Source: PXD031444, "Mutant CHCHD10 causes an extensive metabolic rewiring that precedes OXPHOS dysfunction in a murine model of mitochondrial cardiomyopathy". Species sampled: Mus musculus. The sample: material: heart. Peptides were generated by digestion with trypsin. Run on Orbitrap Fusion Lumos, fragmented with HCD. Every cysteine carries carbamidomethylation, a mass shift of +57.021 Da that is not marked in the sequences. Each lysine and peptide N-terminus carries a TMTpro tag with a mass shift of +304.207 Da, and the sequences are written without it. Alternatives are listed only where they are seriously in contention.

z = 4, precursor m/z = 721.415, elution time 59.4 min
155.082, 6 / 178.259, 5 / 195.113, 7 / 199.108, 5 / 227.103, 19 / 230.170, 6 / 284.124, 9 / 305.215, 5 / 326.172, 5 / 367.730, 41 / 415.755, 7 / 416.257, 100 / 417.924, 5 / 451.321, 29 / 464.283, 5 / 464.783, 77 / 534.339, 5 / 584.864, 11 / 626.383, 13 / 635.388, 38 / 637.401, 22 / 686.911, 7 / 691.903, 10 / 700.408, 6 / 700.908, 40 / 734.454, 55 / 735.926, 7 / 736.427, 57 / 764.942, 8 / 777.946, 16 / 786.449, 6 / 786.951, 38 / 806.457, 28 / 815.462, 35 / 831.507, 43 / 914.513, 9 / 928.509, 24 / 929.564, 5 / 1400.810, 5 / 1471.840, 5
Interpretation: KTQTTTMATGPEVPPPWK, 0.99
Modifications: only the fixed ones
Formula: C112[13C]21H215N25[15N]6O36S
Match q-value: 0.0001
Protein: Titin (Ttn, A2ASS6)
Measured neutral mass: 2881.631 Da
Annotation:
ion	m/z
y1	451.321
y2	637.401
y3	734.454
y3++	367.730
y4	831.507
y4++	416.257
y5++	464.783
b4++	534.339
b5++	584.864
b6++	635.388
b7	1400.810
b7++	700.908
b8	1471.840
b8++	736.427
b9++	786.951
b10++	815.462
b12++	928.509
b6-H2O++	626.383
b7-H2O++	691.903
b9-H2O++	777.946
b10-H2O++	806.457
internal-GP	155.082
internal-PP	195.113
internal-PE-CO	199.108
internal-PE	227.103
internal-GPE	284.124
internal-PEV	326.172
whole tag	305.215